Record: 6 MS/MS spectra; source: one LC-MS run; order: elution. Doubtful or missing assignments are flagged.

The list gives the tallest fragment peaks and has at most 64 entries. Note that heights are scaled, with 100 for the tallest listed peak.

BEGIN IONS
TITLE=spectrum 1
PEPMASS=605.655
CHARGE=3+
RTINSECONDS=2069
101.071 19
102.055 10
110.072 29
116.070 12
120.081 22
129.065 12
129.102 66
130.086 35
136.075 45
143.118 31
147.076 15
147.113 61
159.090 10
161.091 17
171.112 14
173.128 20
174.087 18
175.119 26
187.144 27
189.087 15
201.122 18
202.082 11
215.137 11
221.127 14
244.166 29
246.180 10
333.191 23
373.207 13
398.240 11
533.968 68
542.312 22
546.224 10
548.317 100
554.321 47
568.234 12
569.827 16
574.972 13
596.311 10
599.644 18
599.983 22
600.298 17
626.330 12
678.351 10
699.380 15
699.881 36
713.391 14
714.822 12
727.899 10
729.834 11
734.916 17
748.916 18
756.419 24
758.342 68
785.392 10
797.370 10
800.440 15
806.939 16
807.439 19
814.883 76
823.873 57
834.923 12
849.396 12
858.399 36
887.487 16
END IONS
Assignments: 147.113 y1, 244.166 y2, 887.487 y7, 699.881 y11^2+, 756.419 y12^2+, 806.939 y13^2+, 202.082 b2, 129.102 y1-H2O, 130.086 y1-NH3, 797.370 b7-NH3, 174.087 a2, 599.644 precursor-NH3^3+, 101.071 immonium Q, 110.072 immonium H, 120.081 immonium F, 599.983 precursor-NH3^3+ M+1, 807.439 y13^2+ M+1
Plausible peptides:
1) NSTLFNHLAK(+114.04)TQTPK with an M+1 precursor (moderate)

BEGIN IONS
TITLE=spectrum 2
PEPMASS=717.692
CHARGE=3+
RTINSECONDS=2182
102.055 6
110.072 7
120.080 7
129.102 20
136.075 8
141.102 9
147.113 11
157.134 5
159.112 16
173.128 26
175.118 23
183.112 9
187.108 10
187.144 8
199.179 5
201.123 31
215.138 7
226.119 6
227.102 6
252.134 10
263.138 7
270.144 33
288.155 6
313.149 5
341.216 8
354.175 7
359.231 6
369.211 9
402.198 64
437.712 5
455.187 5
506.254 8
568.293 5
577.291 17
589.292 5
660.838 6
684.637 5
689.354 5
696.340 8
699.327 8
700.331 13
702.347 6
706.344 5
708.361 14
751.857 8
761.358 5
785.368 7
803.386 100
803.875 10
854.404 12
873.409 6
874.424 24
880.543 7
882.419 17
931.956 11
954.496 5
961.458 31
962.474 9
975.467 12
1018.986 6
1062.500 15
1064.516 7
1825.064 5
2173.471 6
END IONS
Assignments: 175.118 y1, 506.254 y4, 577.291 y5, 803.386 y7, 402.198 y7^2+, 874.424 y8, 437.712 y8^2+, 961.458 y9, 1062.500 y10, 696.340 y12^2+, 882.419 y16^2+, 931.956 y17^2+, 975.467 y18^2+, 1018.986 y19^2+, 201.123 b2, 288.155 b3, 785.368 y7-H2O, 751.857 y13-H2O^2+, 873.409 y16-H2O^2+, 183.112 b2-H2O, 270.144 b3-H2O, 369.211 b4-H2O, 173.128 a2, 159.112 SV-CO internal, 187.108 SV internal, 227.102 PE internal, 102.055 immonium E
Plausible peptides:
1) LSSVGSVESK(+114.04)TSAPEATTER with an M+1 precursor (very strong)
Modifications: a diglycine remnant of ubiquitin on K10
Share of listed intensity explained: 65%
Cleavages seen: 12 of 19

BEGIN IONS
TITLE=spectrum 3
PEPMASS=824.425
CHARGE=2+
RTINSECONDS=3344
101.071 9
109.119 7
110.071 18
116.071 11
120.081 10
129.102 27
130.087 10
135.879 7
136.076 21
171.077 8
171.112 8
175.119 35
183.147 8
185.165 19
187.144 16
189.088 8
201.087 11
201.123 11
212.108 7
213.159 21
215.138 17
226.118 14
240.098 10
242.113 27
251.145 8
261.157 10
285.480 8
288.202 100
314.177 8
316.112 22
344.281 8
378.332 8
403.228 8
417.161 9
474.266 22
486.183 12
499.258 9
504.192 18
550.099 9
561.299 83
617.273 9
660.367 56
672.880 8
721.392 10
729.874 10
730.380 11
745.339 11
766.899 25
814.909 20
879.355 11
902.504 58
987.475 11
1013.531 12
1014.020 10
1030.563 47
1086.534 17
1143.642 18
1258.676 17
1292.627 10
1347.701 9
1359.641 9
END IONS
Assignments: 175.119 y1, 288.202 y2, 403.228 y3, 474.266 y4, 561.299 y5, 660.367 y6, 902.504 y7, 1030.563 y8, 1143.642 y9, 1258.676 y10, 729.874 y12^2+, 189.088 b2, 504.192 b5, 617.273 b6, 745.339 b7, 987.475 b8, 1086.534 b9, 1359.641 b12, 1013.531 y8-NH3, 171.077 b2-H2O, 242.113 b3-H2O, 486.183 b5-H2O, 814.909 precursor-H2O^2+, 201.087 AE internal, 316.112 AED internal, 417.161 TAED internal, 101.071 immonium Q, 730.380 y12^2+ M+1
Plausible peptides:
1) STAEDLQK(+114.04)VSADLR with an M+1 precursor (very strong)
Modifications: a diglycine remnant of ubiquitin on K8
Share of listed intensity explained: 63%
Cleavages seen: 11 of 13

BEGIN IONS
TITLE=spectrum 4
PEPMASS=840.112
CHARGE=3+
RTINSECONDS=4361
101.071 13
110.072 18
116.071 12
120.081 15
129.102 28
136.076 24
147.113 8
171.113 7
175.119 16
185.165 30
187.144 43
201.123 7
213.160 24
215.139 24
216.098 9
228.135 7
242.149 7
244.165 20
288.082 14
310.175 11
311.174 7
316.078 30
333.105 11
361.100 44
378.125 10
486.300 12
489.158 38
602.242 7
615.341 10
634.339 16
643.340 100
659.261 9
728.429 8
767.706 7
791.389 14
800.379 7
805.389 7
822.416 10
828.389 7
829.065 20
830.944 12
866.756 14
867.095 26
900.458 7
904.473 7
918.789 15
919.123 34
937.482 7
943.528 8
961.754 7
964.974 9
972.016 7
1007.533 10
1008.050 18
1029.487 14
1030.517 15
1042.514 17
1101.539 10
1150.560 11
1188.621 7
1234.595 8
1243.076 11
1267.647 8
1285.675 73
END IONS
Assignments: 147.113 y1, 244.165 y2, 486.300 y3, 615.341 y4, 728.429 y5, 943.528 y7, 1188.621 y10, 1285.675 y11, 643.340 y11^2+, 213.160 b2, 791.389 b7, 904.473 b8, 129.102 y1-H2O, 634.339 y11-H2O^2+, 185.165 a2, 216.098 ASG internal, 101.071 immonium Q, 136.076 immonium Y
Plausible peptides:
1) VLTNYEAIASGLPGTSSQIEK(+114.04)PK with an M+1 precursor (very strong)
Modifications: a diglycine remnant of ubiquitin on K21
Share of listed intensity explained: 39%
Cleavages seen: 11 of 22

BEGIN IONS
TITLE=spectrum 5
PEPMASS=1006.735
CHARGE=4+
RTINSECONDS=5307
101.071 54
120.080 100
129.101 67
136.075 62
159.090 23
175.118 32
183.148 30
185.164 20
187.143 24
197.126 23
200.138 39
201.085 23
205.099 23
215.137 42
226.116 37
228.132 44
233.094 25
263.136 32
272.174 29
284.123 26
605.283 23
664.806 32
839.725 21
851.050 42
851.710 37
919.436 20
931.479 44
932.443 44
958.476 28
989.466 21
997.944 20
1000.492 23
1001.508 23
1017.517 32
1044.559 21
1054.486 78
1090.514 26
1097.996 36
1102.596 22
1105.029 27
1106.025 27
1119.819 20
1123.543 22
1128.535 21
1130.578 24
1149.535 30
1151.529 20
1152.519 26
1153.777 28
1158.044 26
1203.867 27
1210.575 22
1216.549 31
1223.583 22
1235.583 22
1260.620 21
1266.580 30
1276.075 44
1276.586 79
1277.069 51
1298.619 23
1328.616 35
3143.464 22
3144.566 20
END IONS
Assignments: 175.118 y1, 1216.549 y10, 1054.486 y18^2+, 1097.996 y19^2+, 1276.075 y22^2+, 851.050 y22^3+, 233.094 b2, 1130.578 b10, 1128.535 b20-NH3^2+, 205.099 a2, 101.071 immonium Q, 120.080 immonium F, 1276.586 y22^2+ M+1
Plausible peptides:
1) TMAEK(+114.04)LGTALVQDPQMSPFLDAFSNPETAEHFTER with an M+1 precursor (strong)
Modifications: a diglycine remnant of ubiquitin on K5
Share of listed intensity explained: 28%
Cleavages seen: 7 of 34

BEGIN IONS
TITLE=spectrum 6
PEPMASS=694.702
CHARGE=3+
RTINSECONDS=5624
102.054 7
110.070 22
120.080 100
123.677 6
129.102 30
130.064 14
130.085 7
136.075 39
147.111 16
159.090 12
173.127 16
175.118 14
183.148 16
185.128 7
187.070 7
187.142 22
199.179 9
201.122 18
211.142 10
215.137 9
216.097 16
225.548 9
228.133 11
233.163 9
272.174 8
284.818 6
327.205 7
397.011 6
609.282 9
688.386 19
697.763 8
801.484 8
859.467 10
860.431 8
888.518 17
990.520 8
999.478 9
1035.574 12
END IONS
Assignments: 147.111 y1, 688.386 y5, 801.484 y6, 888.518 y7, 1035.574 y8, 990.520 y16^2+, 216.097 b2, 129.102 y1-H2O, 130.085 y1-NH3, 102.054 immonium E, 120.080 immonium F
Plausible peptides:
1) TNLNVEEVFFSIAK(+114.04)DIK with an M+1 precursor (strong)
Modifications: a diglycine remnant of ubiquitin on K14
Share of listed intensity explained: 43%
Cleavages seen: 7 of 16

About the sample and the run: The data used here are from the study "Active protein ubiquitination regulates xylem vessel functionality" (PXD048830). Sample organism: Arabidopsis thaliana. Recorded for this sample: material: seedling; treatment: dexamethasone (DEX); dose: 10 uM; time: 6 h; medium: Murashige and Skoog medium; extract: ubiquitin remnant (K-ε-GG) peptide immunoprecipitation. The proteins were cleaved with trypsin. Spectra were recorded on Q Exactive Plus using HCD fragmentation.